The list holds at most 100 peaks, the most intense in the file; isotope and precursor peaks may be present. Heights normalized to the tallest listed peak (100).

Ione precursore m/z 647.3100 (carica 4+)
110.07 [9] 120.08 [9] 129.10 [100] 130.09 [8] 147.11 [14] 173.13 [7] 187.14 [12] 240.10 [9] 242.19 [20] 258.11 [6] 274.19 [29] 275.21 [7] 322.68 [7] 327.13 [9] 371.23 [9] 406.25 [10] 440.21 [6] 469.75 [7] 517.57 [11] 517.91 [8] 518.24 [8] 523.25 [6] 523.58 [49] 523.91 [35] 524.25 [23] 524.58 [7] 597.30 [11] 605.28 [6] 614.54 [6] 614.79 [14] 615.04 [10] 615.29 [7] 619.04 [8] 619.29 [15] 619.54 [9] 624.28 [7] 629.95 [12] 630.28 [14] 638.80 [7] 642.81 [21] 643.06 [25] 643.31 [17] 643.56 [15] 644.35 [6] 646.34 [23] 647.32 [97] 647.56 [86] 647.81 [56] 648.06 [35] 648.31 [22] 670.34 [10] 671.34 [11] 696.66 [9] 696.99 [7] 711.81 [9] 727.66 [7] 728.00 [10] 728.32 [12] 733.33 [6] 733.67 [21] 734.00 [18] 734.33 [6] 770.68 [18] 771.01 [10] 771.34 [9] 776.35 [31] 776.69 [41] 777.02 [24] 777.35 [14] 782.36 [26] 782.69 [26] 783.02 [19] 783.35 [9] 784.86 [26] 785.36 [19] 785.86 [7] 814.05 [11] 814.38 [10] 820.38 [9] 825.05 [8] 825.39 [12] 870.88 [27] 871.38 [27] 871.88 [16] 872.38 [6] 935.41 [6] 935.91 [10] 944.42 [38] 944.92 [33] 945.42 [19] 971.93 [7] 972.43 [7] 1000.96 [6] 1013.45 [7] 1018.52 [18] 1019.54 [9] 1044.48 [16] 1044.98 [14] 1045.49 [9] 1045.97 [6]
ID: LKEQSIFGDHRDEEEETHMKK
Certainty: probable, 90%
Competing matches: none
PTMs: none
Molecular formula: C109H172N32O39S
Theoretical neutral mass: 2585.2180 Da
Precursor mass error: -2.8 ppm
Cleavages seen: 13 of 20
From protein: Drebrin (DBN1, Q16643)
Precursor neutral mass: 2585.211 Da
Peak identities: 110.07 imm(H); 120.08 imm(F); 129.10 y1-H2O; 130.09 y1-NH3; 147.11 y1; 240.10 internal EQ-H2O; 242.19 b2; 258.11 internal EQ; 275.21 y2; 322.68 y5^2; 371.23 b3; 406.25 y3; 523.58 y12^3; 523.91 y12^3+i; 524.25 y12^3+2i; 524.58 y12^3+3i; 605.28 b15^3; 619.04 y20^4; 619.29 y20^4+i; 619.54 y20^4+2i; 629.95 y15^3; 630.28 y15^3+i; 642.81 prec-H2O^4; 643.06 prec-NH3^4; 643.31 prec-NH3^4+i; 643.56 prec-NH3^4+2i; 644.35 y5; 647.32 prec^4; 647.56 prec^4+i; 647.81 prec^4+2i; 648.06 prec^4+3i; 696.66 y17^3; 696.99 y17^3+i; 727.66 b18^3; 728.00 b18^3+i; 776.35 y12-NH3^2; 782.36 y19^3; 782.69 y19^3+i; 783.02 y19^3+2i; 784.86 y12^2; 785.36 y12^2+i; 785.86 y12^2+2i; 814.05 b20^3; 814.38 b20^3+i; 825.05 y20^3; 825.39 y20^3+i; 870.88 y14^2; 871.38 y14^2+i; 871.88 y14^2+2i; 872.38 y14^2+3i; 935.41 y15-H2O^2; 935.91 y15-NH3^2; 944.42 y15^2; 944.92 y15^2+i; 945.42 y15^2+2i; 971.93 b16^2; 972.43 b16^2+i; 1000.96 y16^2; 1013.45 y8-H2O; 1018.52 b9; 1044.48 y17^2; 1044.98 y17^2+i; 1045.49 y17^2+2i

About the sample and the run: The biological source of the sample is Homo sapiens. For digestion, trypsin was used. Fragmented by HCD.